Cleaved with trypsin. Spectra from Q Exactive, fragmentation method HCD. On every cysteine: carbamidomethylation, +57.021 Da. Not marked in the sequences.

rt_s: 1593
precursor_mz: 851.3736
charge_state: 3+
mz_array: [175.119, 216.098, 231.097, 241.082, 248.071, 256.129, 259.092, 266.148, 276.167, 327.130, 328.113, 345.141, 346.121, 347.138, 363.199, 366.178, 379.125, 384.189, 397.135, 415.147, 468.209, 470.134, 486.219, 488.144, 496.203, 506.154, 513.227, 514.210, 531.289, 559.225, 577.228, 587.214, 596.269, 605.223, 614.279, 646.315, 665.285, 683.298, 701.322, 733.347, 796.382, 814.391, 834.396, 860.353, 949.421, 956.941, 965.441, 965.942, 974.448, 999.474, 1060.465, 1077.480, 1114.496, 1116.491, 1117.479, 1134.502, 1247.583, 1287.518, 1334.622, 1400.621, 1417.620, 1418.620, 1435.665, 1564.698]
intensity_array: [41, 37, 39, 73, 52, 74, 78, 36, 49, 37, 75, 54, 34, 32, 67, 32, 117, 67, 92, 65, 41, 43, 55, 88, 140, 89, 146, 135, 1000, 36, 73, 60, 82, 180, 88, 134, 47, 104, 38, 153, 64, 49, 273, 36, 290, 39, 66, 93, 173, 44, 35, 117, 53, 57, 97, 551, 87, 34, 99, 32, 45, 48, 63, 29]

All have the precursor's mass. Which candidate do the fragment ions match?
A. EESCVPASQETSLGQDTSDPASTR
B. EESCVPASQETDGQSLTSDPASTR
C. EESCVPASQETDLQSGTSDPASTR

Final answer: A, EESCVPASQETSLGQDTSDPASTR. Compare the matched b and y ions: 22 for A, 17 for B and 17 for C.

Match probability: 99%
Labelled peaks: y1 at 175.119, y2 at 276.167, y3 at 363.199, y5 at 531.289, y5 2+ at 266.148, y6 at 646.315, y7 at 733.347, y8 at 834.396, y9 at 949.421, y10 at 1077.480, y11 at 1134.502, y12 at 1247.583, y13 at 1334.622, y14 at 1435.665, y15 at 1564.698, y19 2+ at 974.448, b2 at 259.092, b3 at 346.121, b4 at 506.154, b5 at 605.223, b8 at 860.353, b13 at 1418.620, y11-H2O at 1116.491, y11-NH3 at 1117.479, y19-H2O 2+ at 965.441, y19-NH3 2+ at 965.942, b2-H2O at 241.082, b3-H2O at 328.113, b4-H2O at 488.144, b5-H2O at 587.214, b12-H2O at 1287.518, a2 at 231.097, a5 at 577.228, int(SQ) at 216.098, int(SC) at 248.071, int(PAS) at 256.129, int(SQE-H2O) at 327.130, int(SQE) at 345.141, int(SCV) at 347.138, int(PASQ) at 384.189, int(PASQE) at 513.227, int(PASQET) at 614.279